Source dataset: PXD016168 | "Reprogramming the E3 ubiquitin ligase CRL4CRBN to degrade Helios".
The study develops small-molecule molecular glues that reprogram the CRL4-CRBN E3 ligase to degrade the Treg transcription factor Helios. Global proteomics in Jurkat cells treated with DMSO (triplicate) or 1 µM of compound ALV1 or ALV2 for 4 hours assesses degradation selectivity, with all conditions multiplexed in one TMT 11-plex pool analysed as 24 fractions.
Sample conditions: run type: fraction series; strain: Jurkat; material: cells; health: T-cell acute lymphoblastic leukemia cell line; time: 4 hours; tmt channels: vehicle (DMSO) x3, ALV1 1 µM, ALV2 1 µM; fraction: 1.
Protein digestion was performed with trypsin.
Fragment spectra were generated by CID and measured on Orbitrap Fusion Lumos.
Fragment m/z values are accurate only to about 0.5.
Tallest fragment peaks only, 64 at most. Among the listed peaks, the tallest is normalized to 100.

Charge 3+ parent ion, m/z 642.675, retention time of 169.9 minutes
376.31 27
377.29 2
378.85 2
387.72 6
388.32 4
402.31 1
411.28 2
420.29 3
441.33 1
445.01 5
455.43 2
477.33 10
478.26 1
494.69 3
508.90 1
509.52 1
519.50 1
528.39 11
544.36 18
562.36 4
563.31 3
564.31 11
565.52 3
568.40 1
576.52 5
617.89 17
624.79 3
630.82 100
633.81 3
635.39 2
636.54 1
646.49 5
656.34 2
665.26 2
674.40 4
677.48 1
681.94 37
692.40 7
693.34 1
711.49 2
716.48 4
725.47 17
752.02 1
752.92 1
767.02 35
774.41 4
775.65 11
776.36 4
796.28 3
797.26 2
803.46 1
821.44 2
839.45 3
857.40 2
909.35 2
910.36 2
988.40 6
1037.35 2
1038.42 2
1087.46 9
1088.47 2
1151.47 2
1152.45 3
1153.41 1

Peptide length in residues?
The peptide is 13 residues long.

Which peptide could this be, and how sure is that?
[TMT6plex]-TYTFDMVFGASTK[TMT6plex]
Reliability: very high, 99%

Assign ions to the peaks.
y1 (376.31), y1 isotope (377.29), y6++ (420.29), y2 (477.33), y2 isotope (478.26), b6++ (494.69), b7++ (544.36), y3 (564.31), b8++ (617.89), b9++ (646.49), y5-H2O (674.40), b10++ (681.94), y5 (692.40), y5 isotope (693.34), b11++ (725.47), b12-H2O++ (767.02), b12++ (775.65), y6 (839.45), b6 (988.40), b7 (1087.46), b7 isotope (1088.47)

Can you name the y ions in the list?
y1, y2, y3, y5 and y6.